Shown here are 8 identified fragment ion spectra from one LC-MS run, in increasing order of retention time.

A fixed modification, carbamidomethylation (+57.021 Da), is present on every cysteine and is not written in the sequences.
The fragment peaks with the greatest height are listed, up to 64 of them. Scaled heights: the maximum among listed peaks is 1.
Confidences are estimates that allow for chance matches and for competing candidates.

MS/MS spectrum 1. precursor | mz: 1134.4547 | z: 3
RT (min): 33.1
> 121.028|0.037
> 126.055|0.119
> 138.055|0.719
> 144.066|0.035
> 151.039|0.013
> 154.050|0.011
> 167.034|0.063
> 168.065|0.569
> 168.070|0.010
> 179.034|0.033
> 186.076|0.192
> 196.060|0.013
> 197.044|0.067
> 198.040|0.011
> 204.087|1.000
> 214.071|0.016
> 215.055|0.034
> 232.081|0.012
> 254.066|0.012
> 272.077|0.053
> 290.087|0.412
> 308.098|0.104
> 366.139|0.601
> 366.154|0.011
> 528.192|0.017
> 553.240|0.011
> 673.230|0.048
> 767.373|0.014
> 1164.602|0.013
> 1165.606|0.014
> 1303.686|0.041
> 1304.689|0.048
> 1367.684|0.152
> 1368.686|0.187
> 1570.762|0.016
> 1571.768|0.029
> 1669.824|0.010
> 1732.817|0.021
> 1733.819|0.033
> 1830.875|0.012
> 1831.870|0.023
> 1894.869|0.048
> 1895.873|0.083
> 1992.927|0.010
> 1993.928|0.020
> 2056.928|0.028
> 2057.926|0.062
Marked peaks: y5 = 553.240, y7 +TL = 767.373, HexNAc fragment oxonium = 138.055, HexNAc fragment oxonium = 144.066, HexNAc-2H2O oxonium = 168.065, HexNAc-H2O oxonium = 186.076, HexNAc oxonium = 204.087, NeuGc-H2O oxonium = 290.087, NeuGc oxonium = 308.098, HexHexNAc oxonium = 366.139, Hex2HexNAc oxonium = 528.192, Y0 = 1164.602, Y1 = 1367.684, Y2 = 1570.762, Y3 = 1732.817, Y4 = 1894.869, Y5 = 2056.928, Y0 M+1 = 1165.606, Y1 M+1 = 1368.686, Y2 M+1 = 1571.768, Y3 M+1 = 1733.819, Y4 M+1 = 1895.873, Y5 M+1 = 2057.926
Candidates, best first: {"ALN[+2236.7623]VTLSSM[+15.9949]GR": "90%"}
PTMs: an N-glycan of composition HexNAc4Hex5NeuGc2 on N3 and oxidation on M9
Theoretical neutral mass: 3400.3591 Da
Mass error: -5.0 ppm
Bonds covered: 2 of 10

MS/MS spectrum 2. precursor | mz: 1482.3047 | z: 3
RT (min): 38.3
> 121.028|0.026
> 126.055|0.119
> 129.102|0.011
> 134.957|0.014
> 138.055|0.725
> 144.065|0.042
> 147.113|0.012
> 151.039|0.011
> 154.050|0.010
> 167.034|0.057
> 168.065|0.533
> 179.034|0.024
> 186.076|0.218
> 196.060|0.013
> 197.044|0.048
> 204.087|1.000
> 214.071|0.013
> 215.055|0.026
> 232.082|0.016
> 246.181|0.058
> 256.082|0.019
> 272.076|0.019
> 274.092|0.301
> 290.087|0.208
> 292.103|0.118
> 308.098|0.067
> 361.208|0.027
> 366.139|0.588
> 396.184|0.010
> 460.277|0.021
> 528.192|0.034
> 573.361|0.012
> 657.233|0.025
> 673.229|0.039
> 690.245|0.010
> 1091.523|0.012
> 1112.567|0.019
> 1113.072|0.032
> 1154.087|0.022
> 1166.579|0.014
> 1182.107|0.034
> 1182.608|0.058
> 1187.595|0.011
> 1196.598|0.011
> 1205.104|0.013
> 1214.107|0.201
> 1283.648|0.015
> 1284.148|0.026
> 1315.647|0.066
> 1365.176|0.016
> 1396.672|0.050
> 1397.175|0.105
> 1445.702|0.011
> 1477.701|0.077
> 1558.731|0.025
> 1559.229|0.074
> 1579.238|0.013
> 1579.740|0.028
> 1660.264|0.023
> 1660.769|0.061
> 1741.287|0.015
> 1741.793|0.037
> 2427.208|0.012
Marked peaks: y1 +K = 147.113, y2 +V = 246.181, y3 +D = 361.208, y4 +V = 460.277, y5 +I = 573.361, y1-H2O = 129.102, y11-NH3 = 1187.595, HexNAc fragment oxonium = 138.055, HexNAc fragment oxonium = 144.065, HexNAc-2H2O oxonium = 168.065, HexNAc-H2O oxonium = 186.076, HexNAc oxonium = 204.087, NeuAc-H2O oxonium = 274.092, NeuGc-H2O oxonium = 290.087, NeuAc oxonium = 292.103, NeuGc oxonium = 308.098, HexHexNAc oxonium = 366.139, Hex2HexNAc oxonium = 528.192, HexHexNAcNeuAc oxonium = 657.233, Y0^2+ = 1112.567, Y1^2+ = 1214.107, Y2^2+ = 1315.647, Y3^2+ = 1396.672, Y4^2+ = 1477.701, Y5^2+ = 1558.731, Y1 = 2427.208, Y0^2+ M+1 = 1113.072, Y3^2+ M+1 = 1397.175, Y5^2+ M+1 = 1559.229
Candidates, best first: {"IN[+2220.7674]VSYTGERPSSNM[+15.9949]VIVDVK": "90%"}
PTMs: an N-glycan of composition HexNAc4Hex5NeuAc1NeuGc1 on N2 and oxidation on M14
Theoretical neutral mass: 4443.8879 Da
Mass error: +1.0 ppm
Bonds covered: 5 of 19

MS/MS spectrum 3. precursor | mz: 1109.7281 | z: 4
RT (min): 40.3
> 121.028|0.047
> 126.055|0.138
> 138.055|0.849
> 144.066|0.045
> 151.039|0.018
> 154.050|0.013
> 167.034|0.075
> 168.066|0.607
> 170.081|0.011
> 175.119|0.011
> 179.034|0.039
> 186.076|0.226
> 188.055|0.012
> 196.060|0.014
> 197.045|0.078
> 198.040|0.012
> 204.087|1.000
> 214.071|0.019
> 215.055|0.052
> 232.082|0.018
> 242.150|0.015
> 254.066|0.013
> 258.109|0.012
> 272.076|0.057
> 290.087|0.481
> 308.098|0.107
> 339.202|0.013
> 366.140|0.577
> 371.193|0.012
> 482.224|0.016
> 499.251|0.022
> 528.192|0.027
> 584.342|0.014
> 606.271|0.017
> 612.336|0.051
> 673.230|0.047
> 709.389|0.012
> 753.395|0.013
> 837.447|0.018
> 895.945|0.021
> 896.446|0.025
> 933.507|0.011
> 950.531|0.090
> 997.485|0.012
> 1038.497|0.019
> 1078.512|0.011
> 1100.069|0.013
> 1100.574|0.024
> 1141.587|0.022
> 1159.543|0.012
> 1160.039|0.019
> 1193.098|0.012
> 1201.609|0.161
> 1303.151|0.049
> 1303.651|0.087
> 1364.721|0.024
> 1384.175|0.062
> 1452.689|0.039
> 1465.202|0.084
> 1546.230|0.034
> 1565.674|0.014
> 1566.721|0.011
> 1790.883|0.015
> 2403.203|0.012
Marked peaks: y1 +R = 175.119, b2 +LQ = 242.150, b3 +E = 371.193, b5 +GA = 499.251, b6 +L = 612.336, b7 +P = 709.389, b8 +Q = 837.447, b9 +L = 950.531, b13 = 1364.721, b5-NH3 = 482.224, b9-NH3 = 933.507, a6 = 584.342, HexNAc fragment oxonium = 138.055, HexNAc fragment oxonium = 144.066, HexNAc-2H2O oxonium = 168.066, HexNAc-H2O oxonium = 186.076, HexNAc oxonium = 204.087, NeuGc-H2O oxonium = 290.087, NeuGc oxonium = 308.098, HexHexNAc oxonium = 366.140, Hex2HexNAc oxonium = 528.192, Y0^2+ = 1100.069, Y1^2+ = 1201.609, Y2^2+ = 1303.151, Y3^2+ = 1384.175, Y4^2+ = 1465.202, Y5^2+ = 1546.230, QE internal = 258.109, LPQ internal = 339.202, Y0^2+ M+1 = 1100.574, Y2^2+ M+1 = 1303.651
Candidates, best first: {"LQEGALPQLPPGYPPHSGAN[+2236.7623]R": "90%"}
PTMs: an N-glycan of composition HexNAc4Hex5NeuGc2 on N20
Theoretical neutral mass: 4434.8855 Da
Mass error: -0.5 ppm
Bonds covered: 9 of 20

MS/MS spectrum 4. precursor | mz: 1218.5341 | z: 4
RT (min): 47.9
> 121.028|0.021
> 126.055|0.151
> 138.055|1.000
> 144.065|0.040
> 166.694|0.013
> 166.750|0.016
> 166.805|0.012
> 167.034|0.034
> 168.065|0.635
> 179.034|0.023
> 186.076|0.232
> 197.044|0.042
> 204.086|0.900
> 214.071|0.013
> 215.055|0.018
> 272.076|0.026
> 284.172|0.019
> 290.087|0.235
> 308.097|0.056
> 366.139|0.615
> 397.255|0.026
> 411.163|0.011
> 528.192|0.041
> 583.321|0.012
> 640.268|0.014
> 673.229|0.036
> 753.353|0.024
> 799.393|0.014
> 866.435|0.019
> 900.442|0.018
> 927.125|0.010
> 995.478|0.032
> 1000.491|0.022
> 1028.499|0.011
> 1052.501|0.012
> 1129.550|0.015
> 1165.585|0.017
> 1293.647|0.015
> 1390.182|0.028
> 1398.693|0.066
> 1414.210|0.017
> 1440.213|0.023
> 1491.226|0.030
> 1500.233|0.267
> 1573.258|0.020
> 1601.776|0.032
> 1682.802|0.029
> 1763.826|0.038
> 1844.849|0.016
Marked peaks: y2 +HK = 284.172, y3 +I = 397.255, y5 +AD = 583.321, y7 +SE = 799.393, y8 +T = 900.442, y9 +Q = 1028.499, y10 +T = 1129.550, b4 = 411.163, b6 +TQ = 640.268, b7 +I = 753.353, b8 +L = 866.435, b9 +E = 995.478, b10 +G = 1052.501, b11 +L = 1165.585, b12 +Q = 1293.647, HexNAc fragment oxonium = 138.055, HexNAc fragment oxonium = 144.065, HexNAc-2H2O oxonium = 168.065, HexNAc-H2O oxonium = 186.076, HexNAc oxonium = 204.086, NeuGc-H2O oxonium = 290.087, NeuGc oxonium = 308.097, HexHexNAc oxonium = 366.139, Hex2HexNAc oxonium = 528.192, Y1^3+ = 1000.491, Y0^2+ = 1398.693, Y1^2+ = 1500.233, Y2^2+ = 1601.776, Y3^2+ = 1682.802, Y4^2+ = 1763.826, Y5^2+ = 1844.849
Candidates, best first: {"GDTHTQILEGLQFNLTQTSEADIHK, glycosylated (about 2075 Da of glycan, composition uncertain)": "90%"}

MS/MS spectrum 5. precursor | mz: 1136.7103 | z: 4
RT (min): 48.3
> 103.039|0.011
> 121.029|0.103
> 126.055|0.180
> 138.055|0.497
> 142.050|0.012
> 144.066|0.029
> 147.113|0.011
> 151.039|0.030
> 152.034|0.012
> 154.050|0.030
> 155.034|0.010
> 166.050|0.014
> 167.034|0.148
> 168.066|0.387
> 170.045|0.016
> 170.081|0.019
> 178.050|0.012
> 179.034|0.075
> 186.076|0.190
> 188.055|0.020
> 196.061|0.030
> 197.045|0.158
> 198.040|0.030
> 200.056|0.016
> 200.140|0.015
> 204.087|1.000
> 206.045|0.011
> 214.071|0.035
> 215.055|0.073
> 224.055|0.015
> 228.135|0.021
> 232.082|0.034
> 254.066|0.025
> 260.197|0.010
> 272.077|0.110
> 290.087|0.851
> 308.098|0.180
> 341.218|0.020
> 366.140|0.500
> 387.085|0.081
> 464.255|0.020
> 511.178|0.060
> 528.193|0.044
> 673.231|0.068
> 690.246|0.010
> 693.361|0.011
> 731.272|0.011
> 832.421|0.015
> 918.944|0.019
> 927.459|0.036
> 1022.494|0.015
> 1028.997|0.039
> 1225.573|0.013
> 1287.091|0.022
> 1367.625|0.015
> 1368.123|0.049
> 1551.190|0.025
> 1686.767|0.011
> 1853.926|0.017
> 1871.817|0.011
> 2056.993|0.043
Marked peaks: y1 +K = 147.113, y2 +I = 260.197, y4 +GM[+15.9949] = 464.255, y6 +TQ = 693.361, y9 +SNQ = 1022.494, b2 +NL = 228.135, b3 +I = 341.218, b7 = 832.421, a2 = 200.140, HexNAc fragment oxonium = 138.055, HexNAc fragment oxonium = 144.066, HexNAc-2H2O oxonium = 168.066, HexNAc-H2O oxonium = 186.076, HexNAc oxonium = 204.087, NeuGc-H2O oxonium = 290.087, NeuGc oxonium = 308.098, HexHexNAc oxonium = 366.140, Hex2HexNAc oxonium = 528.193, Y0^2+ = 927.459, Y1^2+ = 1028.997, Y1 = 2056.993
Candidates, best first: {"NLINDYVSNQTQGM[+15.9949]IK, glycosylated (about 2690 Da of glycan, composition uncertain)": "90%"}

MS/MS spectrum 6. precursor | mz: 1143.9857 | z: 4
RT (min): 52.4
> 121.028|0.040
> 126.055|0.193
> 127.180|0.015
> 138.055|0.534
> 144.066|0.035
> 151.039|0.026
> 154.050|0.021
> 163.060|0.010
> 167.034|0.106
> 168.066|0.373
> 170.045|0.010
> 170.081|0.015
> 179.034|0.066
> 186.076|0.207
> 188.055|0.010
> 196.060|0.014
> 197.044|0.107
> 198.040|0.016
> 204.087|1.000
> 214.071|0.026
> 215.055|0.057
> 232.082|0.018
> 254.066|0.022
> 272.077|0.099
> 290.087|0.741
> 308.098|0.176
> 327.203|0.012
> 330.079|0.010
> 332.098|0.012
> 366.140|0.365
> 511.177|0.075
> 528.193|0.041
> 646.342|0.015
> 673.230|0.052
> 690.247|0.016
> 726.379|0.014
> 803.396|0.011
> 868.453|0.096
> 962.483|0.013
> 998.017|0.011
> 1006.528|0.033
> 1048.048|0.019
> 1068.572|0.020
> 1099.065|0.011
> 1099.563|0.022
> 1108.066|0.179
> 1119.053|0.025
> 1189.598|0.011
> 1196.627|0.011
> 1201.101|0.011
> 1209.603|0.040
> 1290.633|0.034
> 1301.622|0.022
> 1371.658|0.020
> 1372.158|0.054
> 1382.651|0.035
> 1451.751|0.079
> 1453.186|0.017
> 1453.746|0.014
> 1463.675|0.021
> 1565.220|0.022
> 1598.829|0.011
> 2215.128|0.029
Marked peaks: y8 = 868.453, y10 +SL = 1068.572, y11 +Q = 1196.627, y14 +PSA = 1451.751, y14^2+ = 726.379, y15 +F = 1598.829, b3 +VNL = 327.203, HexNAc fragment oxonium = 138.055, HexNAc fragment oxonium = 144.066, HexNAc-2H2O oxonium = 168.066, HexNAc-H2O oxonium = 186.076, HexNAc oxonium = 204.087, NeuGc-H2O oxonium = 290.087, NeuGc oxonium = 308.098, HexHexNAc oxonium = 366.140, Hex2HexNAc oxonium = 528.193, Y0^2+ = 1006.528, Y1^2+ = 1108.066, Y2^2+ = 1209.603, Y3^2+ = 1290.633, Y4^2+ = 1371.658, Y1 = 2215.128, Y4^2+ M+1 = 1372.158
Candidates, best first: {"VN[+2560.8679]LSFPSAQSLPASDTHLK": "90%"}
PTMs: an N-glycan of composition HexNAc4Hex7NeuGc2 on N2
Theoretical neutral mass: 4571.9054 Da
Mass error: +1.8 ppm
Bonds covered: 6 of 18

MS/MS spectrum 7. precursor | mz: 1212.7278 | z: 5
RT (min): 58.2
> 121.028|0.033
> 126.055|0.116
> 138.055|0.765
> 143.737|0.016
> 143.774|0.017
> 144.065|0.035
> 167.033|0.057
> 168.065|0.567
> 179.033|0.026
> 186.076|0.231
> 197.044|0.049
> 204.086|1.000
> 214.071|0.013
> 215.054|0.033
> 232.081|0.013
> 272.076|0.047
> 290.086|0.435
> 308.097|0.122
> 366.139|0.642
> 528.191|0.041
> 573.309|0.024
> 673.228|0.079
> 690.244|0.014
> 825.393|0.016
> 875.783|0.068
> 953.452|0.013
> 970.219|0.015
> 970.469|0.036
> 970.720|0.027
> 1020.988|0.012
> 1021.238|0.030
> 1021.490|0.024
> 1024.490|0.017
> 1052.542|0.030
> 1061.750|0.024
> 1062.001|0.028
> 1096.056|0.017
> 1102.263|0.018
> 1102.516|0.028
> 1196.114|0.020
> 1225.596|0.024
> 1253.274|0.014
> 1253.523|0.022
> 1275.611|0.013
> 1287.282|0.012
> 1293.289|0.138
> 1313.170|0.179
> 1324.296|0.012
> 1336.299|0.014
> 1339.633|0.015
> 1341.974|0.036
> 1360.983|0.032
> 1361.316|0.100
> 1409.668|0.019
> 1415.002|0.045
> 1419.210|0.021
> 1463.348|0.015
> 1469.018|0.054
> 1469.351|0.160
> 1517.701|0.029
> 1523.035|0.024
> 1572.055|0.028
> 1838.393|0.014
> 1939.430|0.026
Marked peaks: y5 = 573.309, y7 +HD = 825.393, y8 +Q = 953.452, y9 +A = 1024.490, y12 +SEV = 1339.633, y19^2+ = 1052.542, y20^2+ +S = 1096.056, y22^2+ +SL = 1196.114, y24^2+ +PH = 1313.170, y24^3+ = 875.783, y26^2+ +PD = 1419.210, HexNAc fragment oxonium = 138.055, HexNAc fragment oxonium = 144.065, HexNAc-2H2O oxonium = 168.065, HexNAc-H2O oxonium = 186.076, HexNAc oxonium = 204.086, NeuGc-H2O oxonium = 290.086, NeuGc oxonium = 308.097, HexHexNAc oxonium = 366.139, Hex2HexNAc oxonium = 528.191, Y1^4+ = 970.219, Y2^4+ = 1020.988, Y0^3+ = 1225.596, Y1^3+ = 1293.289, Y1+Fuc^3+ = 1341.974, Y2^3+ = 1360.983, Y2+Fuc^3+ = 1409.668, Y3^3+ = 1415.002, Y4^3+ = 1469.018, Y5^3+ = 1523.035, Y1^2+ = 1939.430, Y1^4+ M+1 = 970.469, Y1^4+ M+2 = 970.720, Y2^4+ M+1 = 1021.238, Y2^4+ M+2 = 1021.490, Y2^3+ M+1 = 1361.316, Y4^3+ M+1 = 1469.351
Candidates, best first: {"APSHN[+2382.8202]TTEPDPHSLSPELQALISEVAQHDVQNGR at M+2": "90%"}
PTMs: an N-glycan of composition HexNAc4Hex5Fuc1NeuGc2 on N5
Theoretical neutral mass: 6056.5923 Da
Bonds covered: 10 of 33

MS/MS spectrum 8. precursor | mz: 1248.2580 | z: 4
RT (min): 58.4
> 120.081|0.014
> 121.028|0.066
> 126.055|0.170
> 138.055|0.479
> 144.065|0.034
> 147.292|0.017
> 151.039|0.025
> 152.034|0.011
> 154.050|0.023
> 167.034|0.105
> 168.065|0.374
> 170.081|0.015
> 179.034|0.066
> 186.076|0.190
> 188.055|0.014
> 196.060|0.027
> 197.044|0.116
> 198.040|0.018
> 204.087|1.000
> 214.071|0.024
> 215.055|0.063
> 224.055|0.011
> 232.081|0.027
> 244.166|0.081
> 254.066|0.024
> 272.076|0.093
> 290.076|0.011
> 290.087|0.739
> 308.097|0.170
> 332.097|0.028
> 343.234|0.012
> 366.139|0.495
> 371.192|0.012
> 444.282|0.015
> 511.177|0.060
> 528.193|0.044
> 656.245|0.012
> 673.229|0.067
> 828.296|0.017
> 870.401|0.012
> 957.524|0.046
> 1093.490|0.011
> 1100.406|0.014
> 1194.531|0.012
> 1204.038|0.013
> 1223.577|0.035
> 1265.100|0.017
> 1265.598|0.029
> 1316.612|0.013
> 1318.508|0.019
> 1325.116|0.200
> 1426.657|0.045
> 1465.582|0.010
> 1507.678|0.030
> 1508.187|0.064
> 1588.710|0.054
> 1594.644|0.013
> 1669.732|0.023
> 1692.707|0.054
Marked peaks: y2 +PK = 244.166, y3 +V = 343.234, y4 +T = 444.282, b6 = 656.245, b8 +GD = 828.296, b12 = 1100.406, b14 +FA = 1318.508, b15 +F = 1465.582, b17 +QV = 1692.707, b22-NH3^2+ = 1093.490, HexNAc fragment oxonium = 138.055, HexNAc fragment oxonium = 144.065, HexNAc-2H2O oxonium = 168.065, HexNAc-H2O oxonium = 186.076, HexNAc oxonium = 204.087, NeuGc-H2O oxonium = 290.087, NeuGc oxonium = 308.097, HexHexNAc oxonium = 366.139, Hex2HexNAc oxonium = 528.193, Y0^2+ = 1223.577, Y1^2+ = 1325.116, Y2^2+ = 1426.657, Y3^2+ = 1507.678, Y4^2+ = 1588.710, Y5^2+ = 1669.732, imm F = 120.081, Y3^2+ M+1 = 1508.187
Candidates, best first: {"GVDSCHGDSGGAFAFQVPN[+2543.8526]VTVPK": "90%"}
PTMs: an N-glycan of composition HexNAc4Hex5NeuGc3 on N19
Theoretical neutral mass: 4988.9909 Da
Mass error: +2.4 ppm
Bonds covered: 9 of 23

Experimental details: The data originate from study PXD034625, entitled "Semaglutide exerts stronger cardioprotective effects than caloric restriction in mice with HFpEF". The sample was obtained from Mus musculus. Digestion enzyme: trypsin. Dissociation method: HCD.